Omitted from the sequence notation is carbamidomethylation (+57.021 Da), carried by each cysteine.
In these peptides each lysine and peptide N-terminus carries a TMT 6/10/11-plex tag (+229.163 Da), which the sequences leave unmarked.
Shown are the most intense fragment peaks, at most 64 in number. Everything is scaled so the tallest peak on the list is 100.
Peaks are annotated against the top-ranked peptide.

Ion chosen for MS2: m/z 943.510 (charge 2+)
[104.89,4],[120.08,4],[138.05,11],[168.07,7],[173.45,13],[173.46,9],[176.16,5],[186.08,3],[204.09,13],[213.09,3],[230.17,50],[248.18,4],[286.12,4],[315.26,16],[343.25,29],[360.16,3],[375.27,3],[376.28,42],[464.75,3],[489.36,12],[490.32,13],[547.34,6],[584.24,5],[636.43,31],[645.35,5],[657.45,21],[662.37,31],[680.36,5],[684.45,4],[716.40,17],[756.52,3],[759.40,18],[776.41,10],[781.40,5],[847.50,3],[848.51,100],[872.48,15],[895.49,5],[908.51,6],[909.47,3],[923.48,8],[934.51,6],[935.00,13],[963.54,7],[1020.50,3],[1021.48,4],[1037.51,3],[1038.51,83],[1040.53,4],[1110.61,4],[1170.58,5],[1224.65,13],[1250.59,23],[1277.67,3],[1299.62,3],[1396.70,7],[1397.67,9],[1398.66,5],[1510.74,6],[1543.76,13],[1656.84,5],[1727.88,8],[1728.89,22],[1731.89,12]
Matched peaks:
| m/z | ion |
|---|---|
| 120.08 | immonium F |
| 213.09 | int(DP) |
| 230.17 | intact tag |
| 315.26 | a(1) |
| 343.25 | b(1) |
| 360.16 | int(FDP) |
| 376.28 | y(1) |
| 489.36 | y(2) |
| 490.32 | b(2) |
| 547.34 | b(3) |
| 636.43 | y(3) |
| 662.37 | b(4) |
| 776.41 | b(5) |
| 848.51 | y(5) |
| 895.49 | a(6) |
| 923.48 | b(6) |
| 934.51 | p-18^2+ |
| 935.00 | p-17^2+ |
| 963.54 | y(6) |
| 1020.50 | b(7)-18 |
| 1021.48 | b(7)-17 |
| 1038.51 | b(7) |
| 1110.61 | y(7) |
| 1224.65 | y(8) |
| 1250.59 | b(9) |
| 1396.70 | y(10) |
| 1510.74 | b(11) |
| 1543.76 | y(11) |
Possible identities: {"IFGDNFDPDFIK": 0.99}
Modified residues: only the fixed ones | Chemical formula: C84[13C]8H134N16[15N]2O24 | Calculated mass: 1885.0027 Da | Intensity explained: 67% | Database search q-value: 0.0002 | Source protein: Serine/threonine-protein kinase Sgk3 (SGK3, Q96BR1) | Taxon: Homo sapiens | Neutral mass: 1885.005 Da | Order not shown by the fragments: P8-D9

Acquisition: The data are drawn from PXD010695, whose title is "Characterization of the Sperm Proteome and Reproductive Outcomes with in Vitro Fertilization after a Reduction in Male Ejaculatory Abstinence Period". Material from Homo sapiens was analysed. Sample conditions: material: sperm from semen; clinical group: normal. Protein digestion was performed with trypsin. Spectra were recorded on Orbitrap Fusion using HCD fragmentation.